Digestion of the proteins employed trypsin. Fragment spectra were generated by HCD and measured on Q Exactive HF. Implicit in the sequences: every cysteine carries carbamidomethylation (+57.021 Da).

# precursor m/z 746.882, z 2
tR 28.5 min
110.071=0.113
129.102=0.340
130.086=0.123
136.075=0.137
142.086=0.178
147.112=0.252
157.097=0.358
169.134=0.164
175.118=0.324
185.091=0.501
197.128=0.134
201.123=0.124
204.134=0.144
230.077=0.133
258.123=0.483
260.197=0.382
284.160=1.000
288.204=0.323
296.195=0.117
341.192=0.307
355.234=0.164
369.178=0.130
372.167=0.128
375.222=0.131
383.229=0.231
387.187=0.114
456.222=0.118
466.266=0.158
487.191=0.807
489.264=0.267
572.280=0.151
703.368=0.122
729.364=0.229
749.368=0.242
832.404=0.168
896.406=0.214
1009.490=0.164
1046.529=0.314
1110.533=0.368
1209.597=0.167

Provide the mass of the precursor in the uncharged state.
M = (m/z − 1.00728) × 2 = 1491.749 Da.

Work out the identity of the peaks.
147.112 y1 +K, 204.134 y2 +G, 341.192 y3 +H, 456.222 y4 +D, 749.368 y7 +GHV, 896.406 y8 +M(ox), 1009.490 y9 +I, 1110.533 y10 +T, 1209.597 y11 +V, 703.368 y13++ +PV, 185.091 b2 +SP, 284.160 b3 +V, 383.229 b4 +V, 129.102 y1-H2O, 130.086 y1-NH3, 832.404 y8-CH4SO, 1046.529 y10-CH4SO, 466.266 b5-H2O, 157.097 a2, 355.234 a4, 169.134 internal PV-CO, 197.128 internal PV, 201.123 internal VT, 296.195 internal PVV, 110.071 immonium H

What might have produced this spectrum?
1. SPVVTIM(ox)GHVDHGK | 0.99

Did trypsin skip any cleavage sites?
No missed sites.